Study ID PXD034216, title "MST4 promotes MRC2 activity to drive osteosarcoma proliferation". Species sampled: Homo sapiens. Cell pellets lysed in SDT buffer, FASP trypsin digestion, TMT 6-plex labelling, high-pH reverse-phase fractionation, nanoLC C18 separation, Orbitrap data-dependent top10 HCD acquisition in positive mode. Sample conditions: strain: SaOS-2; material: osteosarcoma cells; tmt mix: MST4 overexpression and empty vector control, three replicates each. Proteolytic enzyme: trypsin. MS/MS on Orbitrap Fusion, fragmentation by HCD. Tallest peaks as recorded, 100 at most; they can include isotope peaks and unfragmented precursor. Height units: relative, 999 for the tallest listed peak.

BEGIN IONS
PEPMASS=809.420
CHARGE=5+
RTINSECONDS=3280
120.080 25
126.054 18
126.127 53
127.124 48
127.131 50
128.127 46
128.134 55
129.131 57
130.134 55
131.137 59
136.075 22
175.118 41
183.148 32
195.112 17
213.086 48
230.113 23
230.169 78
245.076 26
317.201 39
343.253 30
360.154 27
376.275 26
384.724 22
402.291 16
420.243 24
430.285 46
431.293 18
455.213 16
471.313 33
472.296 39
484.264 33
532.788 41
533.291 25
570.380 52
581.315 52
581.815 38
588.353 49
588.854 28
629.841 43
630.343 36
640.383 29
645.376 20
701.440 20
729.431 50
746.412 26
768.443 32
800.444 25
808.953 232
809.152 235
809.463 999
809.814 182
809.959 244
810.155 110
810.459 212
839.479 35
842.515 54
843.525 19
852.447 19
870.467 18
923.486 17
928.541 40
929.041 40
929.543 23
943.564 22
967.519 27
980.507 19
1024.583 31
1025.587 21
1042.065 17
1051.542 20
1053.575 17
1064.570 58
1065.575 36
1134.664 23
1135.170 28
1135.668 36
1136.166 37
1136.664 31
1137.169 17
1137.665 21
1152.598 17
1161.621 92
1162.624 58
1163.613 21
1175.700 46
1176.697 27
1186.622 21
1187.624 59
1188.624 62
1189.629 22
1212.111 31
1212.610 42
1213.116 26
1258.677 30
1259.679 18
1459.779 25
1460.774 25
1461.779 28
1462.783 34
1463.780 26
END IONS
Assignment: (+229.16)-IEPAQAVDEVEPLPEDYYTRPVNLTEVTTLQQR
Confidence in the match: fairly confident
Modifications: a TMT 6/10/11-plex tag on the N-terminus
Calculated mass: 4042.0738 Da
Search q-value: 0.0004
From protein: Dynactin subunit 4 (DCTN4, Q9UJW0)
Taxon: Homo sapiens
Order not fixed by the main ion series: P3-A4, V7-D8, E9-L13, P14-V27, T28-Q32
Interpreted peaks: 126.127 reporter ion, 127.124 reporter ion, 127.131 reporter ion, 128.127 reporter ion, 128.134 reporter ion, 129.131 reporter ion, 130.134 reporter ion, 131.137 reporter ion, 136.075 immonium Y, 175.118 y1, 230.169 intact tag, 343.253 b1, 472.296 b2, 640.383 b4, 746.412 y6, 768.443 b5, 839.479 b6, 1053.575 b8, 1212.111 y20(2+), 1212.610 y20(2+) isotope, 1213.116 y20(2+) 2nd isotope